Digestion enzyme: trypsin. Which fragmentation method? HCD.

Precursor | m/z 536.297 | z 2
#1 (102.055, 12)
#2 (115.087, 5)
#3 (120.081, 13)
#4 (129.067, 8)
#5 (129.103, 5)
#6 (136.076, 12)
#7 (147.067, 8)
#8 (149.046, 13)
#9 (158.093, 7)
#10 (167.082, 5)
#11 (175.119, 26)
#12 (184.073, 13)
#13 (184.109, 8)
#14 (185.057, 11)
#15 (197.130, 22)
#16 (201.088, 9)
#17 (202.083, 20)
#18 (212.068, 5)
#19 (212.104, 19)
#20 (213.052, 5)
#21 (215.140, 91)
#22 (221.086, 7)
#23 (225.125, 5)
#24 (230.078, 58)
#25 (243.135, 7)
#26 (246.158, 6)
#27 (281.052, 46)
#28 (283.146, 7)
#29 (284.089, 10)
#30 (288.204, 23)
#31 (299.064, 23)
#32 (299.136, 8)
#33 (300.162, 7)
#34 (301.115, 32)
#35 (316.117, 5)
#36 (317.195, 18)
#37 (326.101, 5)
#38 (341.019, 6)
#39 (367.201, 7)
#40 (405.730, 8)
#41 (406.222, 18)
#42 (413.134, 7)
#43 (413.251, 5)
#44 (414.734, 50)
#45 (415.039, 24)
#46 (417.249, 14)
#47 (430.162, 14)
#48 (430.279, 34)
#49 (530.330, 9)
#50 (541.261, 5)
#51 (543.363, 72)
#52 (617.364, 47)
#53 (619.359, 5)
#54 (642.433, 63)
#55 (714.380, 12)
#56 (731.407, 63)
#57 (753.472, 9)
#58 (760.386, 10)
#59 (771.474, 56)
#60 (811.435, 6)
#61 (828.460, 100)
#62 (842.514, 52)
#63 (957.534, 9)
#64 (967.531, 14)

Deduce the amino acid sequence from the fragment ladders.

The 2+ precursor ion, m/z 536.297, has neutral mass 1070.579 Da.

y-ion series, C-terminus onward, starting at 19.018 (water plus a proton):
y1 175.119: +156.101 = R
y2 246.158: +71.039 = A
y3 317.195: +71.037 = A
y4 430.279: +113.084 = L/I
y5 543.363: +113.084 = L/I
y6 642.433: +99.070 = V
y7 771.474: +129.041 = E
y8 842.514: +71.040 = A
y9 957.534: +115.020 = D
What remains between the final y ion and the whole peptide (MH+)? 114.05 = N

The b series goes from the N-terminus, and its starting value is a proton (1.007):
b2 230.078: +229.071 = tentatively D + N, order unknown
b3 301.115: +71.037 = A
b4 430.162: +129.047 = E

Assigned peptide NDAEVLLAAR, theoretical mass 1070.572 Da. These steps cannot tell L from I.

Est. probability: 99%
Peak identities: 102.06 = immonium E, 158.09 = y1-17, 175.12 = y1, 202.08 = a2, 212.07 = b2-18, 213.05 = b2-17, 230.08 = b2, 246.16 = y2, 284.09 = b3-17, 301.12 = b3, 316.12 = int DAE, 317.20 = y3, 413.13 = b4-17, 413.25 = y4-17, 430.16 = b4, 430.28 = y4, 543.36 = y5, 642.43 = y6, 753.47 = y7-18, 771.47 = y7, 842.51 = y8, 957.53 = y9
Likely also present: EIPNSLEIR/2 at m/z 535.80, with 243.14 = b2, 288.20 = y2, 417.25 = y3, 530.33 = y4, 541.26 = b5, 617.36 = y5, 731.41 = y6, 828.46 = y7